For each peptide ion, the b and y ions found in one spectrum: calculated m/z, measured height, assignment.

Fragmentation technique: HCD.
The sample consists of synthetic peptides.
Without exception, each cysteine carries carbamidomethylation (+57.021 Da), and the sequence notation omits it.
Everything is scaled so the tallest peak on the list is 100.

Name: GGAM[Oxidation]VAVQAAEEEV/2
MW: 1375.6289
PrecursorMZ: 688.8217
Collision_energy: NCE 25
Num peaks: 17
118.086 28 y1
186.087 13 b3
247.129 13 y2
333.123 22 b4
376.171 17 y3
432.191 50 b5
503.228 65 b6
505.214 14 y4
576.251 16 y5
602.297 100 b7
647.288 21 y6
730.355 35 b8
775.347 41 y7
801.392 28 b9
872.429 43 b10
1001.472 38 b11
1130.515 37 b12

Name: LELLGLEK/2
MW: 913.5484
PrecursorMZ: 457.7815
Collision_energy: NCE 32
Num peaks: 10
147.113 10 y1
243.134 74 b2
276.155 23 y2
356.218 10 b3
389.239 10 y3
446.261 54 y4
526.324 6 b5
559.345 46 y5
672.429 100 y6
801.472 46 y7

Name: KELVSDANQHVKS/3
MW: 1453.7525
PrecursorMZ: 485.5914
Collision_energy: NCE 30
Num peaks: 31
106.050 39 y1
234.145 100 y2
235.640 11 y4++
258.145 25 b2
279.168 2 b5++
299.669 5 y5++
333.213 34 y3
336.682 5 b6++
356.690 16 y6++
371.229 41 b3
392.209 59 y7++
429.222 7 b8++
449.723 14 y8++
493.239 57 y9++
542.773 43 y10++
557.329 14 b5
561.781 43 b10++
598.331 20 y5
599.315 36 y11++
611.315 23 b11++
663.836 27 y12++
672.356 93 b6
675.362 9 b12++
712.374 36 y6
743.393 25 b7
783.411 20 y7
857.436 11 b8
898.438 20 y8
985.470 84 y9
1084.538 16 y10
1122.554 2 b10

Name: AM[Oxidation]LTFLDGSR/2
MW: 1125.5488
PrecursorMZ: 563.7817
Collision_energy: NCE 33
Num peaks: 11
175.119 7 y1
219.080 65 b2
262.151 1 y2
319.172 57 y3
332.164 12 b3
433.212 6 b4
434.199 20 y4
547.283 29 y5
694.352 55 y6
795.400 83 y7
908.484 100 y8

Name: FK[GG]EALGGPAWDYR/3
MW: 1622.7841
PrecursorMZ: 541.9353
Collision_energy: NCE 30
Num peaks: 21
175.119 9 y1
320.148 2 y4++
338.182 92 y2
380.703 2 b6++
390.214 5 b2
404.193 87 y6++
409.214 3 b7++
432.704 9 y7++
453.209 33 y3
457.740 2 b8++
519.256 4 b3
590.293 16 b4
639.289 100 y4
703.377 12 b5
710.326 72 y5
760.399 11 b6
807.378 36 y6
817.420 66 b7
864.400 7 y7
921.421 20 y8
985.510 7 b9

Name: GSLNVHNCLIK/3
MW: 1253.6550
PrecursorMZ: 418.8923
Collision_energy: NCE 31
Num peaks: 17
145.061 44 b2
147.113 78 y1
187.144 4 y3++
258.145 3 b3
260.197 26 y2
304.661 5 b6++
373.281 6 y3
392.710 100 y6++
442.245 47 y7++
499.266 97 y8++
533.312 17 y4
555.808 57 y9++
599.324 7 y10++
647.354 64 y5
784.413 86 y6
883.482 16 y7
997.525 9 y8

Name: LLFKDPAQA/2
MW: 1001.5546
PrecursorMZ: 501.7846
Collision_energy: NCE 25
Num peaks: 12
218.114 9 y2
227.175 58 b2
386.203 9 y4
393.231 4 b7++
457.261 16 b8++
502.339 36 b4
617.366 11 b5
629.325 8 y6
714.419 3 b6
776.394 100 y7
785.456 47 b7
889.478 10 y8

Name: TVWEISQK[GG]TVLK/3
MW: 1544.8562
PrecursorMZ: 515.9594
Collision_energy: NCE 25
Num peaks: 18
147.113 6 y1
201.123 27 b2
260.197 4 y2
359.265 1 y3
387.203 3 b3
459.274 4 y7++
460.313 5 y4
515.816 22 y8++
580.338 4 y9++
629.329 1 b5
673.377 100 y10++
702.451 6 y5
722.912 3 y11++
830.509 4 y6
917.541 16 y7
1030.625 14 y8
1086.558 1 b8
1159.668 3 y9

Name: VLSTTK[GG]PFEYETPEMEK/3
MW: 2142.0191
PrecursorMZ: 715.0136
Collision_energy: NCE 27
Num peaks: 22
147.113 8 y1
213.160 48 b2
276.155 6 y2
300.192 6 b3
317.149 3 y5++
367.673 4 y6++
407.196 7 y3
633.291 50 y5
700.308 24 y11++
734.339 43 y6
744.425 8 b6
821.377 31 y12++
863.382 35 y7
871.901 12 y13++
922.425 9 y14++
965.941 47 y15++
1022.483 6 y16++
1026.445 33 y8
1117.589 7 b9
1155.487 14 y9
1302.556 7 y10
1399.609 100 y11